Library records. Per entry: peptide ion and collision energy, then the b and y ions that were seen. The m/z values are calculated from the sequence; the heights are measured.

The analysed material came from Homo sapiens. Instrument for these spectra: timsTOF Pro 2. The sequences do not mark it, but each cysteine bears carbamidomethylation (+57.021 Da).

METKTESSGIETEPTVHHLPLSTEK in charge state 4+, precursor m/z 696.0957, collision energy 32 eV
261.090; 0.19 b_2
276.155; 0.18 y_2
404.181; 0.20 b_7++
464.235; 0.07 y_4
476.208; 0.23 b_9++
490.233; 0.06 b_4
531.291; 0.40 y_9++
532.750; 0.45 b_10++
577.319; 0.02 y_5
591.281; 0.25 b_5
597.271; 0.34 b_11++
647.795; 0.14 b_12++
674.372; 0.22 y_6
679.875; 0.93 y_12++
712.316; 0.19 b_13++
720.323; 0.10 b_6
744.396; 0.15 y_13++
787.456; 0.10 y_7
794.920; 1.00 y_14++
807.355; 0.09 b_7
859.441; 0.81 y_15++
860.901; 0.17 b_16++
894.387; 0.02 b_8
915.983; 0.08 y_16++
924.515; 0.12 y_8
944.494; 0.28 y_17++
951.409; 0.42 b_9
1061.574; 0.18 y_9
1064.493; 0.11 b_10
1294.583; 0.09 b_12
1358.743; 0.06 y_12
1487.785; 0.15 y_13

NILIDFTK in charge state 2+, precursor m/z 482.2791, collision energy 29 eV
228.134; 0.05 b_2
248.160; 0.05 y_2
341.218; 0.06 b_3
395.229; 0.07 y_3
510.256; 0.07 y_4
569.329; 0.02 b_5
623.340; 0.17 y_5
736.424; 1.00 y_6
849.508; 0.03 y_7

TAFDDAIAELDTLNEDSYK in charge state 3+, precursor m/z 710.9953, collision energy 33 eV
310.176; 0.35 y_2
320.160; 0.21 b_3
397.208; 0.54 y_3
435.187; 0.49 b_4
512.235; 0.59 y_4
550.214; 0.29 b_5
599.285; 0.35 y_10++
621.251; 1.00 b_6
641.278; 0.67 y_5
663.807; 0.34 y_11++
699.325; 0.07 y_12++
734.336; 0.58 b_7
755.321; 0.65 y_6
805.373; 0.25 b_8
868.405; 0.59 y_7
934.415; 0.70 b_9
969.452; 0.49 y_8
1047.499; 0.18 b_10
1084.479; 0.52 y_9
1162.526; 0.16 b_11
1197.563; 0.41 y_10
1263.574; 0.14 b_12
1326.606; 0.36 y_11
1397.643; 0.39 y_12

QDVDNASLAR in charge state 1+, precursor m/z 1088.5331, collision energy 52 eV
631.352; 0.42 y_6
730.300; 0.31 b_7
746.379; 0.35 y_7
843.384; 0.13 b_8
845.448; 1.00 y_8

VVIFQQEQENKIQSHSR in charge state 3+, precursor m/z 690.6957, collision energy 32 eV
199.144; 0.22 b_2
262.151; 0.33 y_2
312.228; 0.12 b_3
399.210; 0.34 y_3
459.297; 0.28 b_4
485.265; 0.32 y_8++
486.242; 0.29 y_4
549.786; 0.19 y_9++
587.355; 0.18 b_5
613.815; 0.32 y_10++
614.300; 0.47 y_5
672.351; 0.18 b_11++
678.337; 0.17 y_11++
715.414; 0.07 b_6
727.385; 0.16 y_6
742.366; 0.47 y_12++
806.395; 0.40 y_13++
844.456; 0.08 b_7
855.480; 0.15 y_7
879.930; 0.75 y_14++
936.472; 1.00 y_15++
969.522; 0.19 y_8
972.515; 0.07 b_8
986.006; 0.25 y_16++
1098.565; 0.10 y_9
1483.725; 0.04 y_12

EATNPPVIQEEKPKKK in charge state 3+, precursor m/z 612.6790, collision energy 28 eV
275.208; 0.30 y_2
302.135; 0.58 b_3
500.355; 0.18 y_4
662.403; 0.34 y_11++
710.930; 1.00 y_12++
767.951; 0.44 y_13++
818.475; 0.41 y_14++
1226.747; 0.48 y_10

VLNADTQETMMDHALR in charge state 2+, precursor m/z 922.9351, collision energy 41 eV
327.203; 0.67 b_3
496.299; 1.00 y_4
742.366; 0.66 y_6
742.373; 0.49 b_7
871.416; 0.54 b_8
873.407; 0.13 y_7
972.463; 0.35 b_9
1103.504; 0.25 b_10
1231.556; 0.12 y_10
1332.604; 0.28 y_11
1349.571; 0.25 b_12
1486.630; 0.75 b_13

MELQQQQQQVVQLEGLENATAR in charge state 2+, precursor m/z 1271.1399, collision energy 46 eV
374.174; 0.97 b_3
630.292; 0.88 b_5
661.326; 0.41 y_6
774.410; 0.89 y_7
831.432; 0.39 y_8
886.409; 1.00 b_7
960.474; 0.33 y_9
1073.559; 0.34 y_10
1468.721; 0.45 b_12

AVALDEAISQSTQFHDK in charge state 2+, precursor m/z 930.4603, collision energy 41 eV
262.140; 0.54 y_2
399.199; 0.32 y_3
546.267; 0.38 y_4
599.304; 0.31 b_6
670.341; 0.08 b_7
674.326; 0.08 y_5
775.373; 0.16 y_6
783.425; 1.00 b_8
862.405; 0.63 y_7
870.457; 0.08 b_9
990.464; 0.15 y_8
998.515; 0.19 b_10
1077.496; 0.48 y_9
1085.547; 0.16 b_11

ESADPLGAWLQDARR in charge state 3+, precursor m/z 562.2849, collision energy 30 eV
217.082; 0.10 b_2
402.257; 0.14 y_3
403.146; 0.09 b_4
500.199; 0.04 b_5
508.275; 0.29 y_8++
517.284; 0.08 y_4
536.786; 1.00 y_9++
593.328; 0.27 y_10++
641.854; 0.95 y_11++
645.343; 0.05 y_5
670.304; 0.08 b_7
699.368; 0.16 y_12++
734.886; 0.28 y_13++
758.427; 0.10 y_6
778.402; 0.16 y_14++
1015.543; 0.06 y_8
1072.565; 0.05 y_9
1185.649; 0.10 y_10